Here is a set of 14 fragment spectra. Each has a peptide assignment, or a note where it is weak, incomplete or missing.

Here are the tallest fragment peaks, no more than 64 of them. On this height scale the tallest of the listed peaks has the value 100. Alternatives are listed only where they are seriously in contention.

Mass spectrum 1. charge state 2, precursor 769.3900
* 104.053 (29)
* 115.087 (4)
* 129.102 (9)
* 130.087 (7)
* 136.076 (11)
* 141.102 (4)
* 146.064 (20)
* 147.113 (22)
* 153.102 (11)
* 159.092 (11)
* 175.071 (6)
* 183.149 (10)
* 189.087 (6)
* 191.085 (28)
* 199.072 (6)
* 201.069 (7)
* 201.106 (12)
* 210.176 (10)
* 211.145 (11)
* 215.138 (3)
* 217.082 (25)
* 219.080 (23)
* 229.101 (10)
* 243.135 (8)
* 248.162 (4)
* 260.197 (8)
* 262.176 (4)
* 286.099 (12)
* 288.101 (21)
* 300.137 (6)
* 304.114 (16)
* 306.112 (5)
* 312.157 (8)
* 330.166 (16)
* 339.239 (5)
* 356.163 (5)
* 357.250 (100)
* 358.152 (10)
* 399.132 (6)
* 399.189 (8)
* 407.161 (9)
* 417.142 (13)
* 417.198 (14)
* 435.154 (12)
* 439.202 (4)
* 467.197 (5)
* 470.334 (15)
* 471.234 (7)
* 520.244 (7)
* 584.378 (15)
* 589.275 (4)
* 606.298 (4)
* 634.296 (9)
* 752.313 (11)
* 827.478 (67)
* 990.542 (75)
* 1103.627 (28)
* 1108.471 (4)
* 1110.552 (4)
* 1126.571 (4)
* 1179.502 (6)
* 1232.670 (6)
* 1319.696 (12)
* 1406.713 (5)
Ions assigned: 147.113 -> y1 | 260.197 -> y2 | 357.250 -> y3 | 470.334 -> y4 | 584.378 -> y5 | 827.478 -> y7 | 990.542 -> y8 | 1103.627 -> y9 | 1232.670 -> y10 | 1319.696 -> y11 | 219.080 -> b2 | 306.112 -> b3 | 435.154 -> b4 | 129.102 -> y1-H2O | 130.087 -> y1-NH3 | 339.239 -> y3-H2O | 201.069 -> b2-H2O | 288.101 -> b3-H2O | 417.142 -> b4-H2O | 191.085 -> a2 | 407.161 -> a4 | 175.071 -> internal SS | 183.149 -> internal LP-CO | 189.087 -> internal SE-CO | 199.072 -> internal SE-H2O | 211.145 -> internal LP | 215.138 -> internal EL-CO | 217.082 -> internal SE | 243.135 -> internal EL | 304.114 -> internal SSE | 312.157 -> internal SEL-H2O | 330.166 -> internal SEL | 358.152 -> internal GWN | 417.198 -> internal SSEL | 471.234 -> internal GWNL | 104.053 -> immonium M | 136.076 -> immonium Y | 159.092 -> immonium W
Best match: MSSELYGWNLPLK 99%
Error: +0.5 ppm; Residues the ladder does not order: M1-S2, G7-W8

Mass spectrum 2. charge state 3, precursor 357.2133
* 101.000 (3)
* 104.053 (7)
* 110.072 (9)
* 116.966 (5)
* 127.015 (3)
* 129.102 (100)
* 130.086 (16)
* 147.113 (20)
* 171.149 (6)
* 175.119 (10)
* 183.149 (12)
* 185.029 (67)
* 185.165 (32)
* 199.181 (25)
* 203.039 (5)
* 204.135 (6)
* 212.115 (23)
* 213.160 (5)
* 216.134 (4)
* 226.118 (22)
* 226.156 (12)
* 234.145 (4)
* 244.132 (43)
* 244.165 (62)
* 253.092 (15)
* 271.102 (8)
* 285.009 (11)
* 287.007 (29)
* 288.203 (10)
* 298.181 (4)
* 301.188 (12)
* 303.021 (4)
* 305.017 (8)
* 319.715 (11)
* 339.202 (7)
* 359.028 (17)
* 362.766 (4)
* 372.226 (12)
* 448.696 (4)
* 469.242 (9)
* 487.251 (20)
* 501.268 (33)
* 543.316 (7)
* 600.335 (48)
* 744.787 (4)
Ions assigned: 147.113 -> y1 | 204.135 -> y2 | 301.188 -> y3 | 487.251 -> y5 | 600.335 -> y6 | 244.132 -> b2 | 129.102 -> y1-H2O | 130.086 -> y1-NH3 | 469.242 -> y5-H2O | 226.118 -> b2-H2O | 339.202 -> b3-H2O | 216.134 -> a2
Best match: DKIIIADPGK 98%
Error: +0.1 ppm; Residues the ladder does not order: D1-K2, A6-D7

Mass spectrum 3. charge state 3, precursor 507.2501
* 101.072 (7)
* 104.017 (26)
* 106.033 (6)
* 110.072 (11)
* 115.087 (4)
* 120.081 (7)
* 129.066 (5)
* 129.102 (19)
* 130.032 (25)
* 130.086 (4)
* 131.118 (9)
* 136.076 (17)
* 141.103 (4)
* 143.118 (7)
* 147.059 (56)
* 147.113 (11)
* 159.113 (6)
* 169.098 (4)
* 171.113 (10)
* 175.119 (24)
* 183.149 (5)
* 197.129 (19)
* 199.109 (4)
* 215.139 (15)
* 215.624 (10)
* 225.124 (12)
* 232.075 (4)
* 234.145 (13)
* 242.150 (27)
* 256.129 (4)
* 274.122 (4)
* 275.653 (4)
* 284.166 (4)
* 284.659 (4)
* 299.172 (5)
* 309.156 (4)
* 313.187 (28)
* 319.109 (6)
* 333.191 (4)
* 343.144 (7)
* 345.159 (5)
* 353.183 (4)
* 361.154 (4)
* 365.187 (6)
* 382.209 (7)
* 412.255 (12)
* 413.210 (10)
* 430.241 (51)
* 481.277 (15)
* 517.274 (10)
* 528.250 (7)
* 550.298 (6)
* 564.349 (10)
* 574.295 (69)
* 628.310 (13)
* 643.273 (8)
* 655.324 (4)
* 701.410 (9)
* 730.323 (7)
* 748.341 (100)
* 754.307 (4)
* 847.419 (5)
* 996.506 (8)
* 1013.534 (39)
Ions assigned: 175.119 -> y1 | 333.191 -> y3 | 430.241 -> y4 | 215.624 -> y4^2+ | 517.274 -> y5 | 574.295 -> y6 | 748.341 -> y7 | 242.150 -> b2 | 313.187 -> b3 | 412.255 -> b4 | 225.124 -> b2-NH3 | 655.324 -> b6-H2O | 141.103 -> internal PA-CO | 143.118 -> internal AV-CO | 169.098 -> internal PA | 171.113 -> internal AV | 232.075 -> internal C[+71.0371]G | 256.129 -> internal SPA | 274.122 -> internal VC[+71.0371] | 299.172 -> internal QAV | 319.109 -> internal C[+71.0371]GS | 343.144 -> internal VC[+71.0371]S-H2O | 345.159 -> internal AVC[+71.0371] | 361.154 -> internal VC[+71.0371]S | 101.072 -> immonium Q
Best match: LQAVC[+71.0371]SVC[+71.0371]GSPASR 90%

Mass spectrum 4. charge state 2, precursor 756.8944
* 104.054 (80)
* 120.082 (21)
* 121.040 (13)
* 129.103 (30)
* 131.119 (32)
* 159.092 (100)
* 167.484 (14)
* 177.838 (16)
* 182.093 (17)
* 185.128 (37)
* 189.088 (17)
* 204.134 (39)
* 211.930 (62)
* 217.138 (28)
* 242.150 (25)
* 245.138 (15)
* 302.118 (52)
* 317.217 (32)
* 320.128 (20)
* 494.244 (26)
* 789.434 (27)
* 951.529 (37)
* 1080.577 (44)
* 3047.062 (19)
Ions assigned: 204.134 -> y2 | 317.217 -> y3 | 951.529 -> y8 | 1080.577 -> y9 | 189.088 -> b2 | 320.128 -> b3 | 129.103 -> y1-H2O | 302.118 -> b3-H2O | 104.054 -> immonium M | 120.082 -> immonium F
Best match: STMIEC[+71.0371]ISFLLGK 90%

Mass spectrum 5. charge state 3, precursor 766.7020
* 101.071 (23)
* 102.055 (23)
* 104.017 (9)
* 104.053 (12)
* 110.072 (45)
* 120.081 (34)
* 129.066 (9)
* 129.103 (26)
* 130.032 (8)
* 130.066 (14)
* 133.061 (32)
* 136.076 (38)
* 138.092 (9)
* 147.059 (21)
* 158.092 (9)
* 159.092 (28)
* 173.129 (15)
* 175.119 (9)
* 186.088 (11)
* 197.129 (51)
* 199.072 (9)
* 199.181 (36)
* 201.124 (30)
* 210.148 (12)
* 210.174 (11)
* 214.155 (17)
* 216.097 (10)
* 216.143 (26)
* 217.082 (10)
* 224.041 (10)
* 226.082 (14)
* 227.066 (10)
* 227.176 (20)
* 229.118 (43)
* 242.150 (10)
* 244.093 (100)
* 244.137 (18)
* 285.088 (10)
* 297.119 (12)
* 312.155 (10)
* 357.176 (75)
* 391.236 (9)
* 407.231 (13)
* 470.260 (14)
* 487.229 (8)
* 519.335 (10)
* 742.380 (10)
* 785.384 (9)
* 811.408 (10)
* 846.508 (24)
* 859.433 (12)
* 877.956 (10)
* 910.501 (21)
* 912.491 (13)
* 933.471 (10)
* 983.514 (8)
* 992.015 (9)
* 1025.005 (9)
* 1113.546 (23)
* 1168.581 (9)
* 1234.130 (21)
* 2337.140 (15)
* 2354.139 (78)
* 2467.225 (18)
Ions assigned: 391.236 -> y3 | 519.335 -> y4 | 910.501 -> y7 | 217.082 -> b2 | 129.103 -> y1-H2O | 199.072 -> b2-H2O | 102.055 -> immonium E | 104.053 -> immonium M | 110.072 -> immonium H | 120.081 -> immonium F | 136.076 -> immonium Y | 159.092 -> immonium W
Best match: DTMTGHWEIM(ox)GLYIDKPFK 50% or DTM(ox)TGHWEIMGLYIDKPFK 10%

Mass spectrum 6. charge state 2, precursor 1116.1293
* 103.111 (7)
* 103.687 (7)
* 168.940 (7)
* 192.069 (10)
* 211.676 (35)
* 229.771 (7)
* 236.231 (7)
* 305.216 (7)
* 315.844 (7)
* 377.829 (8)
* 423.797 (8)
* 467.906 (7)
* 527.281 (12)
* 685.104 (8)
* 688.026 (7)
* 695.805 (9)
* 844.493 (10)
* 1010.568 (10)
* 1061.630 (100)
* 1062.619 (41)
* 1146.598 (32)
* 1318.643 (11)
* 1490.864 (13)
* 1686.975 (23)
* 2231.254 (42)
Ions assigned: 1061.630 -> y11 | 1490.864 -> y15 | 1686.975 -> y17 | 527.281 -> b6-H2O | 2231.254 -> precursor
Best match: IVTGSSPVTTQVPHAVGIALAGR 60%

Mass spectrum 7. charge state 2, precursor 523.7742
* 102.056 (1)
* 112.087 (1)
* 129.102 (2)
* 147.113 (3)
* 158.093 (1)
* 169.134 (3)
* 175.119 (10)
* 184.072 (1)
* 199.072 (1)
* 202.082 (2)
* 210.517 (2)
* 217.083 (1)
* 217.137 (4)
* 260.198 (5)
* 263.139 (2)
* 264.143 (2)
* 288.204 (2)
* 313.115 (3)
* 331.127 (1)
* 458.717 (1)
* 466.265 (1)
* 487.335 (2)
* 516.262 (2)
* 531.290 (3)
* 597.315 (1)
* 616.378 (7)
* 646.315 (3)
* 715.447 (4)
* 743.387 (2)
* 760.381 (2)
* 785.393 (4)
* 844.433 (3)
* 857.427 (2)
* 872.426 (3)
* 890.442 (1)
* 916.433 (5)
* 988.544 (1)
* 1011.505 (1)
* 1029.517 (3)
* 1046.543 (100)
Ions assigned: 175.119 -> y1 | 531.290 -> y4 | 646.315 -> y5 | 516.262 -> b4 | 743.387 -> b6 | 872.426 -> b7 | 158.093 -> y1-NH3 | 785.393 -> y6-NH3 | 916.433 -> y7-NH3 | 458.717 -> y7-NH3^2+ | 217.137 -> a2 | 844.433 -> a7 | 1046.543 -> precursor | 102.056 -> immonium E | 112.087 -> immonium R-NH3
Best match: IMRDINER 99%
Error: -0.0 ppm; Residues the ladder does not order: I1-R3, I5-N6

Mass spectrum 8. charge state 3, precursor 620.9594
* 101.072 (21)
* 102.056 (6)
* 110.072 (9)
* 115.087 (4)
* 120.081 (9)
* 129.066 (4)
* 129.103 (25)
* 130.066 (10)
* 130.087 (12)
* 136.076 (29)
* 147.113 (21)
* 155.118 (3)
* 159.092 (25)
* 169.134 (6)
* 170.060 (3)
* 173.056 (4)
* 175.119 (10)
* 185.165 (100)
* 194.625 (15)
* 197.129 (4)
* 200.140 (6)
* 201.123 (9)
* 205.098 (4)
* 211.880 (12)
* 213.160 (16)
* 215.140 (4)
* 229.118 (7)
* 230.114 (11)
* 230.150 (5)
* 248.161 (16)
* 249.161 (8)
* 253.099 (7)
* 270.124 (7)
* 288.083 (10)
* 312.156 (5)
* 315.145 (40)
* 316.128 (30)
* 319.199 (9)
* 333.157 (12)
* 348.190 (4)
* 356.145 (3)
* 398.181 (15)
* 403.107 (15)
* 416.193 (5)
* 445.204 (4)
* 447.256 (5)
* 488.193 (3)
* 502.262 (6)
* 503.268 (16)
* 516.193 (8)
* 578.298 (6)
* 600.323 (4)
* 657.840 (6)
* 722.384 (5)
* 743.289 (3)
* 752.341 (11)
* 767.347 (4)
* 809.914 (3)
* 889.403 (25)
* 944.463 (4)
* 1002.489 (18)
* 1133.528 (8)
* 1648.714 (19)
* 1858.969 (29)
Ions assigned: 147.113 -> y1 | 248.161 -> y2 | 319.199 -> y3 | 447.256 -> y4 | 578.298 -> y5 | 752.341 -> y6 | 889.403 -> y7 | 445.204 -> y7^2+ | 1002.489 -> y8 | 1133.528 -> y9 | 767.347 -> y13^2+ | 1648.714 -> y14 | 213.160 -> b2 | 129.103 -> y1-H2O | 130.087 -> y1-NH3 | 230.150 -> y2-H2O | 185.165 -> a2 | 288.083 -> internal DGD | 403.107 -> internal DGDD | 101.072 -> immonium Q | 110.072 -> immonium H
Best match: LVDGDDLMLHC[+71.0371]MQATK 90%

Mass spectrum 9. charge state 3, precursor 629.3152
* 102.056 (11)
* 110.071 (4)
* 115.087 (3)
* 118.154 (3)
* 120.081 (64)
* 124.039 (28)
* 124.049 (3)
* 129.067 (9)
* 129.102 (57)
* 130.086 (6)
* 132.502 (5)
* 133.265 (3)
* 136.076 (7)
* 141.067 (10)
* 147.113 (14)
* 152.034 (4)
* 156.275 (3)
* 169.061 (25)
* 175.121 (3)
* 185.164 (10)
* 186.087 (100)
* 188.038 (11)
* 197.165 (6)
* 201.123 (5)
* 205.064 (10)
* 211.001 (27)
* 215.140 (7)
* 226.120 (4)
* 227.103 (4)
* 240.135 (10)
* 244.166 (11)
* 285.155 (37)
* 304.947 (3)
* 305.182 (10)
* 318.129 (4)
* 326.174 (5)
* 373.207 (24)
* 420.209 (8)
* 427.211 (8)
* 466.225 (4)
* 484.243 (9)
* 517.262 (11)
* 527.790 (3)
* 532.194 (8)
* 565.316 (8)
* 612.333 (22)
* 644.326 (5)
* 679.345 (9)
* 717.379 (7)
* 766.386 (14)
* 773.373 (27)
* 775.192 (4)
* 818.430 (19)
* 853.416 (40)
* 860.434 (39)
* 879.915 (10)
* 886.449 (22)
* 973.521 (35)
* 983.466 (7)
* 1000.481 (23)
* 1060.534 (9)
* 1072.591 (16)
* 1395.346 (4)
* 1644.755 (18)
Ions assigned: 147.113 -> y1 | 565.316 -> y4 | 679.345 -> y5 | 766.386 -> y6 | 853.416 -> y7 | 427.211 -> y7^2+ | 1000.481 -> y8 | 1644.755 -> y14 | 644.326 -> b6 | 773.373 -> b7 | 886.449 -> b8 | 517.262 -> b9^2+ | 129.102 -> y1-H2O | 130.086 -> y1-NH3 | 983.466 -> y8-NH3 | 102.056 -> immonium E | 120.081 -> immonium F
Best match: KLSGEEEIFSSNFRDK 99%
Error: +1.1 ppm; Residues the ladder does not order: K1-L2, S3-E6, F13-D15

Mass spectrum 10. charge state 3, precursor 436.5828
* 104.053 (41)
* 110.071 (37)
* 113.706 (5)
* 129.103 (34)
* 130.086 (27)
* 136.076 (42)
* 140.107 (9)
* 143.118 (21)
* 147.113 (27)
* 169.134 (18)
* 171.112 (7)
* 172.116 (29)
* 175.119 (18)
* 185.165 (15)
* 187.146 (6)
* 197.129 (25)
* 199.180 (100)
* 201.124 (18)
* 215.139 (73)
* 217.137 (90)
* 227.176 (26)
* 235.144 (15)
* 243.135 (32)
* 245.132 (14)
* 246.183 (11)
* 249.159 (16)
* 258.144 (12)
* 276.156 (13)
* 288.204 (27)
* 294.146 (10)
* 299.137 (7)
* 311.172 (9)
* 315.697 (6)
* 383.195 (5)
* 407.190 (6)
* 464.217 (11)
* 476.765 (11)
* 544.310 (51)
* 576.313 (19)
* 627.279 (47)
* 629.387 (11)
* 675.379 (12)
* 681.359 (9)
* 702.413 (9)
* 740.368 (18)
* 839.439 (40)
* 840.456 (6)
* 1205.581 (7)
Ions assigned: 147.113 -> y1 | 246.183 -> y2 | 544.310 -> y5 | 839.439 -> y8 | 476.765 -> y9^2+ | 227.176 -> b2 | 129.103 -> y1-H2O | 130.086 -> y1-NH3 | 383.195 -> y7-NH3^2+ | 199.180 -> a2 | 299.137 -> internal PSN | 110.071 -> immonium H
Best match: LLEIGTHPSNVK 99%
Error: +1.6 ppm; Residues the ladder does not order: G5-H7, P8-N10

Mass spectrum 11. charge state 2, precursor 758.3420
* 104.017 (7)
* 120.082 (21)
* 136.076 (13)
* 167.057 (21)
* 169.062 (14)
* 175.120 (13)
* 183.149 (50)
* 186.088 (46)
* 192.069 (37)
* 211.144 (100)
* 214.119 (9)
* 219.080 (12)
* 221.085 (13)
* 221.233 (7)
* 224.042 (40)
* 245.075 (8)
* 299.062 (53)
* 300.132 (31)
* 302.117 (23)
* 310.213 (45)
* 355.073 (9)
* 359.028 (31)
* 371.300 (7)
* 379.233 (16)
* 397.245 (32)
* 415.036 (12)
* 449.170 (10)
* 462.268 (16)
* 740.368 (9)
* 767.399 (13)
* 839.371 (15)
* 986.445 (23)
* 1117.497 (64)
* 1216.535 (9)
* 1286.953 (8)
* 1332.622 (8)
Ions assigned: 175.120 -> y1 | 462.268 -> y4 | 839.371 -> y7 | 986.445 -> y8 | 1117.497 -> y9 | 1216.535 -> y10 | 186.088 -> b2 | 300.132 -> b3 | 169.062 -> b2-NH3 | 120.082 -> immonium F
Best match: GQNVMFMMDSVTR 99%
Error: +1.0 ppm; Residues the ladder does not order: G1-Q2, M7-D9, S10-T12

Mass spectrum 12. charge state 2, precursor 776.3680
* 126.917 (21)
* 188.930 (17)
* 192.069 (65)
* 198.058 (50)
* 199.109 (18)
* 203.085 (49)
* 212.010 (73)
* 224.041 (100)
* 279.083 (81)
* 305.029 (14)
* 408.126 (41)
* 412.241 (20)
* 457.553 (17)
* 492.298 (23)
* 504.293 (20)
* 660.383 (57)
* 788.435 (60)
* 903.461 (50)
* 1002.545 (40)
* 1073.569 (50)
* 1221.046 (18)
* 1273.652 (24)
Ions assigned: 492.298 -> y4 | 660.383 -> y6 | 788.435 -> y7 | 903.461 -> y8 | 1002.545 -> y9 | 1073.569 -> y10 | 1273.652 -> y12 | 279.083 -> b2 | 408.126 -> b3
Best match: MM(ox)EAAVDQPAAFVR 55% or M(ox)MEAAVDQPAAFVR 40%

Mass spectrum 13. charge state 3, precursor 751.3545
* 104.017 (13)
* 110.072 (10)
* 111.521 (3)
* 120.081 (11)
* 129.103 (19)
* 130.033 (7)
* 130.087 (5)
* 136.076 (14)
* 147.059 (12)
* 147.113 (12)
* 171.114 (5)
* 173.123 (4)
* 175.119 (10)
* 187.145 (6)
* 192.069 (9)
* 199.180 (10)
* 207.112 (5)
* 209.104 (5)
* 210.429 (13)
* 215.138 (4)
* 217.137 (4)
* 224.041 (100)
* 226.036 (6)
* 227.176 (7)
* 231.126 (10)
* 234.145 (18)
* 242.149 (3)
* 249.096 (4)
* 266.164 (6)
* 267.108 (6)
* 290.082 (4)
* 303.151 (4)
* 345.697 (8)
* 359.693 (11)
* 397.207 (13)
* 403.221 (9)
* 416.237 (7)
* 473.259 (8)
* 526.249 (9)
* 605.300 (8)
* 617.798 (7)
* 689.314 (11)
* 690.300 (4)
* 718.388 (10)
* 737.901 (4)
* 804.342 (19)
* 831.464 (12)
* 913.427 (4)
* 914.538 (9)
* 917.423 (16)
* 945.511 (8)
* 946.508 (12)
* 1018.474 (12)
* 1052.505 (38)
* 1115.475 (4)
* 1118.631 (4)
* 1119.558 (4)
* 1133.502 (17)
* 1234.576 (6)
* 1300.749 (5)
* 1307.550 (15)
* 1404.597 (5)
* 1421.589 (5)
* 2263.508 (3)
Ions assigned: 147.113 -> y1 | 234.145 -> y2 | 397.207 -> y3 | 526.249 -> y4 | 689.314 -> y5 | 804.342 -> y6 | 917.423 -> y7 | 1018.474 -> y8 | 1133.502 -> y9 | 1307.550 -> y10 | 1421.589 -> y11 | 266.164 -> b2 | 403.221 -> b3 | 605.300 -> b5 | 303.151 -> b5^2+ | 718.388 -> b6 | 359.693 -> b6^2+ | 831.464 -> b7 | 416.237 -> b7^2+ | 945.511 -> b8 | 473.259 -> b8^2+ | 1119.558 -> b9 | 1234.576 -> b10 | 617.798 -> b10^2+ | 129.103 -> y1-H2O | 130.087 -> y1-NH3 | 187.145 -> internal TL-CO | 199.180 -> internal LL-CO | 209.104 -> internal HA | 215.138 -> internal TL | 227.176 -> internal LL | 290.082 -> internal C[+71.0371]D | 110.072 -> immonium H | 136.076 -> immonium Y
Best match: KHHAMLLNC[+71.0371]DTLDYEYSK 90%

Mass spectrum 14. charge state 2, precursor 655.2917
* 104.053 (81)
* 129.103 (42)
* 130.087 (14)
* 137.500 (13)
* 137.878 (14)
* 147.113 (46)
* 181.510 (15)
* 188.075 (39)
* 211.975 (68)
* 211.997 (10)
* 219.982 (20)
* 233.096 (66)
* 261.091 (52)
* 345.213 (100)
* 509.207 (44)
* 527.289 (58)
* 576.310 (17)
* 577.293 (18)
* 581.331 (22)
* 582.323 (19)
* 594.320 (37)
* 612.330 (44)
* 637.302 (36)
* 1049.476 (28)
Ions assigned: 147.113 -> y1 | 345.213 -> y3 | 577.293 -> y5 | 1049.476 -> y9 | 261.091 -> b2 | 129.103 -> y1-H2O | 130.087 -> y1-NH3 | 233.096 -> a2 | 104.053 -> immonium M
Best match: METNEQTMPTK 90%
Error: -0.1 ppm; Residues the ladder does not order: M1-E2, T3-Q6, T7-M8, P9-T10

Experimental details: Source organism: Bacillus subtilis subsp. subtilis str. 168. Cleaved with trypsin. The mass spectrometer used for acquisition was Q Exactive.